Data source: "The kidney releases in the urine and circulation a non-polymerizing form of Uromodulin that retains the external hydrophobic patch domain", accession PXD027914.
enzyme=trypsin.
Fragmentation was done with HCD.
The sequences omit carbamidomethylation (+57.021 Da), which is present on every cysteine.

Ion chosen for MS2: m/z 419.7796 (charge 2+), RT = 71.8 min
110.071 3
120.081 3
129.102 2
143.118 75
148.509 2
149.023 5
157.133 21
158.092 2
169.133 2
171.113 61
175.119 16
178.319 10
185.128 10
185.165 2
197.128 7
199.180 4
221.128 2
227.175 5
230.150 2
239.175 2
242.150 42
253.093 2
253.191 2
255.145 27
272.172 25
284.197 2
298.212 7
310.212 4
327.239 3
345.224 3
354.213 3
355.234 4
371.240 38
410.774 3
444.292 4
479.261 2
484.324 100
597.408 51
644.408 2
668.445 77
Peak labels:
* 143.118 = a2
* 157.133 = internal LA-28
* 158.092 = y1-17
* 169.133 = internal VP-28
* 171.113 = b2
* 175.119 = y1
* 185.128 = internal LA
* 197.128 = internal VP
* 199.180 = internal LL-28
* 227.175 = internal LL
* 242.150 = b3
* 255.145 = y2-17
* 272.172 = y2
* 298.212 = internal LAL
* 310.212 = internal LVP
* 327.239 = a4
* 354.213 = y3-17
* 355.234 = b4
* 371.240 = y3
* 410.774 = prec-18^2
* 484.324 = y4
* 597.408 = y5
* 668.445 = y6
Best hit: GLALLVPR
Match probability: 99%
Modifications: none
Elemental formula: C39H71N11O9
Calculated monoisotopic mass: 837.5436 Da
Precursor mass error: +1.2 ppm
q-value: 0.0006
Stretches of unproven order: G1-L2